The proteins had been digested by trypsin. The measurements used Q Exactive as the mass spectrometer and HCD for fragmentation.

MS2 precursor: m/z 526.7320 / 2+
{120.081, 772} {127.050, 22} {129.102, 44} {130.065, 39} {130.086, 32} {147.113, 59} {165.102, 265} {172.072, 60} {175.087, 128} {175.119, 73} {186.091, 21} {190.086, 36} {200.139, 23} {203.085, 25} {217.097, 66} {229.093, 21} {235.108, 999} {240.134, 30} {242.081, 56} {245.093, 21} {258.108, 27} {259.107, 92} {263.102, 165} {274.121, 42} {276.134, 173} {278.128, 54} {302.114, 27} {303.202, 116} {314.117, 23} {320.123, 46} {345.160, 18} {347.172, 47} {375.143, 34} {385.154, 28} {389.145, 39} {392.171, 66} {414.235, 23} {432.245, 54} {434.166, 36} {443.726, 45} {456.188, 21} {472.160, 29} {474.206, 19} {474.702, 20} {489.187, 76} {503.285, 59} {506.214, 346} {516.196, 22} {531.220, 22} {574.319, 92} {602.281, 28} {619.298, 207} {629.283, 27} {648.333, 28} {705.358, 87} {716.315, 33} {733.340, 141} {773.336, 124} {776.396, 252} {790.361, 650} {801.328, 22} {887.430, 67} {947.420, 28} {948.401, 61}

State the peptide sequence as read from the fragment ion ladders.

For the precursor at m/z 526.7320 in charge state 2+, the neutral mass is 1051.449 Da.

Reading the y ions from the C-terminus, with water plus a proton (19.018) as the start:
y1 175.119: +156.101 = R
y2 278.128: +103.009 = C
y3 392.171: +114.043 = N
y4 506.214: +114.043 = N
y5 619.298: +113.084 = L/I
y6 733.340: +114.042 = N
y7 790.361: +57.021 = G
Delta (MH+ - last y): 262.10 = a gap consistent with D + F, or M + M

b fragments, read from the N-terminus, starting with one proton (1.007):
b2 263.102: +262.095 = a gap consistent with D + F, or M + M
b3 320.123: +57.021 = G
b4 434.166: +114.043 = N

What the steps support is [262.095]GNLNNCR; they leave the rest open. L = Leu or Ile.

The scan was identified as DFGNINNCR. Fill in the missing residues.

262.095 = DF (calculated 262.095)
The peptide's calculated mass is 1051.451 Da.

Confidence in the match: confident, 99%
Matched peaks: 120.081 = immonium F, 172.072 = internal GN, 175.119 = y1, 229.093 = internal NN, 235.108 = a2, 245.093 = b2-H2O, 263.102 = b2, 278.128 = y2, 302.114 = b3-H2O, 320.123 = b3, 375.143 = y3-NH3, 392.171 = y3, 434.166 = b4, 489.187 = y4-NH3, 506.214 = y4, 619.298 = y5, 716.315 = y6-NH3, 733.340 = y6, 773.336 = y7-NH3, 790.361 = y7